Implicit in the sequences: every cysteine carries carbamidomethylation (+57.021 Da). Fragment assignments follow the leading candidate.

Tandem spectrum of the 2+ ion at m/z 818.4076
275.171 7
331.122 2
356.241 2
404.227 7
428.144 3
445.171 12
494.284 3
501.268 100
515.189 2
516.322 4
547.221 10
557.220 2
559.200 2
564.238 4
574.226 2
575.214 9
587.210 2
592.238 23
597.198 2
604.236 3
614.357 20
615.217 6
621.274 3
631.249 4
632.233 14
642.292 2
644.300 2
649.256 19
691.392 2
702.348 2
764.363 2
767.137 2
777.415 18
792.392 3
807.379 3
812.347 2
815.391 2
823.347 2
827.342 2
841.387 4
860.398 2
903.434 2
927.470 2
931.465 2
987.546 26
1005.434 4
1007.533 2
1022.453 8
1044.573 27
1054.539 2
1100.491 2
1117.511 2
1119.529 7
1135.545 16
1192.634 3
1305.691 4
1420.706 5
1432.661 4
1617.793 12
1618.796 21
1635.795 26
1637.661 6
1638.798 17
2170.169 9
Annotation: {"275.171": "y3", "331.122": "b3", "428.144": "b4-NH3", "445.171": "b4", "494.284": "y9++", "501.268": "y5", "564.238": "a5", "574.226": "b5-H2O", "575.214": "b5-NH3", "592.238": "b5", "614.357": "y6", "631.249": "b6-H2O", "632.233": "b6-NH3", "649.256": "b6", "702.348": "y13-NH3++", "777.415": "y7", "841.387": "b8-H2O", "987.546": "y9", "1005.434": "b9-NH3", "1022.453": "b9", "1044.573": "y10", "1117.511": "b10-H2O", "1135.545": "b10", "1305.691": "y12", "1420.706": "y13", "1432.661": "b13", "1635.795": "parent"}
Top candidate: SQDNFGPIYIPEAGK, 99%
Modifications: none; Molecular formula: C74H110N18O24; Monoisotopic mass: 1634.7940 Da; Share of listed intensity explained: 70%; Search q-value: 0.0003; Protein match: Signal peptidase I (SAMN05444388_103189, A0A1M5KRY5); Position in protein: 366-380; Taxon: Flavobacterium johnsoniae; Observed mass: 1634.801 Da; Cleavage: one end was not made by the enzyme; Stretches of unproven order: S1-Q2, P7-I8, P11-E12, G14-K15

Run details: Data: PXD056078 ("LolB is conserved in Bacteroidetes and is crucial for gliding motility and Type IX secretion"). The material is from Flavobacterium johnsoniae. Digestion enzyme: trypsin. These spectra were measured on timsTOF Pro.